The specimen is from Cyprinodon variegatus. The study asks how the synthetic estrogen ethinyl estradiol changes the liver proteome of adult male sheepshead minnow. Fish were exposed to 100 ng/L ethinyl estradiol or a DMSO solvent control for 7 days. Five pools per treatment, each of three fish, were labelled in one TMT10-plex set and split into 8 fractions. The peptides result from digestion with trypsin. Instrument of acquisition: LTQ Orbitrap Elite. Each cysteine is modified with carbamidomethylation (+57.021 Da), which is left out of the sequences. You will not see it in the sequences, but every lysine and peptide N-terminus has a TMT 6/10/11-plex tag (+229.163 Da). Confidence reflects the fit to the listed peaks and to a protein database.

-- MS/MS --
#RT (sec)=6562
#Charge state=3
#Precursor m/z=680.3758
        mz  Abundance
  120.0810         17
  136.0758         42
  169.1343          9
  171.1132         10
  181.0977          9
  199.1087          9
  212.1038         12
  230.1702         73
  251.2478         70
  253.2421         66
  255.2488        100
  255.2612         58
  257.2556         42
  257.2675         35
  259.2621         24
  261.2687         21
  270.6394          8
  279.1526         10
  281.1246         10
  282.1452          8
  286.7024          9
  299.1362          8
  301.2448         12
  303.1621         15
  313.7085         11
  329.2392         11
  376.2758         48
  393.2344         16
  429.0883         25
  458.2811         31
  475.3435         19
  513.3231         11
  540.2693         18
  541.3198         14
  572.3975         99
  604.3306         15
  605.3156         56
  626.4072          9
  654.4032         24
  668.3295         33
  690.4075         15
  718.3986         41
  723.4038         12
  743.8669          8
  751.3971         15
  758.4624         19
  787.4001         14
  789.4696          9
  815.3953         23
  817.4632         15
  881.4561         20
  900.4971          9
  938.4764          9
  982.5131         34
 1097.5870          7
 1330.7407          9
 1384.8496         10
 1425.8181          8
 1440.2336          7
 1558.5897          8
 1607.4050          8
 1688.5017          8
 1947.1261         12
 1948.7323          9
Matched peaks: [(376.2758, "y1 +K"), (475.3435, "y2 +V"), (572.3975, "y3 +P"), (286.7024, "y3++"), (758.4624, "y5 +GE"), (329.2392, "b1 +V"), (458.2811, "b2 +E"), (605.3156, "b3 +M[Oxidation]"), (718.3986, "b4 +I"), (881.4561, "b5 +Y"), (982.5131, "b6 +T"), (541.3198, "b3-CH4SO"), (654.4032, "b4-CH4SO"), (817.4632, "b5-CH4SO"), (301.2448, "a1"), (690.4075, "a4"), (136.0758, "immonium Y"), (230.1702, "intact tag")]
Ranked matches:
- VEM[Oxidation]IYTPTTGEPVK | secure, 99%
PTMs: oxidation on M3 | Calculated mass: 2038.1062 Da | Precursor error: -0.3 ppm | Intensity explained: 40% | Bonds covered: 10 of 13 | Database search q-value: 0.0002 | Protein's organism: Cyprinodon variegatus | Order not shown by the fragments: P7-T9, G10-E11